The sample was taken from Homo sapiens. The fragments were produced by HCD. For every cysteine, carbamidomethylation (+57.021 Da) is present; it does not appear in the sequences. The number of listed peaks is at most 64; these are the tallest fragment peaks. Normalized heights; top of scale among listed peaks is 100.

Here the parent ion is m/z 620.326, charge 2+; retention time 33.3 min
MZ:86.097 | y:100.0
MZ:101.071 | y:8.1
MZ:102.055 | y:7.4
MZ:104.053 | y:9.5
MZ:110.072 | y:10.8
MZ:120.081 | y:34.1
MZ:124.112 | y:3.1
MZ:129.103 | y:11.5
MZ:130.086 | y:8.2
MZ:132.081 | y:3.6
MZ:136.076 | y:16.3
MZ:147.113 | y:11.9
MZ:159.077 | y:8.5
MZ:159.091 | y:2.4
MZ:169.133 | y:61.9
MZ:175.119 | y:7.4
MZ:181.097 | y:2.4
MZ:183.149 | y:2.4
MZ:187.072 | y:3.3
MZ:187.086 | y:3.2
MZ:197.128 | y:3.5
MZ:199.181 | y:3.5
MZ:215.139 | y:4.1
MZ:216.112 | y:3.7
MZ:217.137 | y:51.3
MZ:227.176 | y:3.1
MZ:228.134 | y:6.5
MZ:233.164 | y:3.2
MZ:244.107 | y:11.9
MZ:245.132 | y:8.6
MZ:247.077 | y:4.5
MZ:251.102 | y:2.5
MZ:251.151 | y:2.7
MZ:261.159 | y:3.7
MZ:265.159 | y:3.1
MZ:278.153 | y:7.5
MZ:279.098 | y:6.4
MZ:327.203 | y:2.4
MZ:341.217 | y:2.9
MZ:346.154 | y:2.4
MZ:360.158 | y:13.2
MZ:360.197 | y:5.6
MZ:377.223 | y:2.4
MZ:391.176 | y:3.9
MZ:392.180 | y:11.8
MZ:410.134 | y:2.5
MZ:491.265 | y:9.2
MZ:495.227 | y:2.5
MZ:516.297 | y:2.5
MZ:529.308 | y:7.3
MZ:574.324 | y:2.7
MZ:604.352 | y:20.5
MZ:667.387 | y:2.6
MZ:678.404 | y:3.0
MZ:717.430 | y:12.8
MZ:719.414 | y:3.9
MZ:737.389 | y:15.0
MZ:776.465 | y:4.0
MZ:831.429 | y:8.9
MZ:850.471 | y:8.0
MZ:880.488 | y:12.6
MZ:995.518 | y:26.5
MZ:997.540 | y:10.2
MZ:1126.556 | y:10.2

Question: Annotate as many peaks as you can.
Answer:
- 147.113: y1 +K
- 278.153: y2 +M
- 377.223: y3 +V
- 491.265: y4 +N
- 604.352: y5 +L
- 717.430: y6 +I
- 880.488: y7 +Y
- 995.518: y8 +D
- 1126.556: y9 +M
- 245.132: b2 +LM
- 360.158: b3 +D
- 129.103: y1-18
- 130.086: y1-17
- 360.197: y3-17
- 217.137: a2
- 199.181: IL-28 internal
- 227.176: IL internal
- 228.134: LN internal
- 247.077: MD internal
- 251.102: DY-28 internal
- 279.098: DY internal
- 327.203: LNV internal
- 341.217: ILN internal
- 392.180: DYI internal
- 86.097: immonium L/I
- 104.053: immonium M
- 136.076: immonium Y

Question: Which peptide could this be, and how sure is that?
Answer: LMDYILNVMK
Est. probability: 99%

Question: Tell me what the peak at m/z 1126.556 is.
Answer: Peak at m/z 1126.556, assigned y9: the last 9 residues (MDYILNVMK), charge 1+.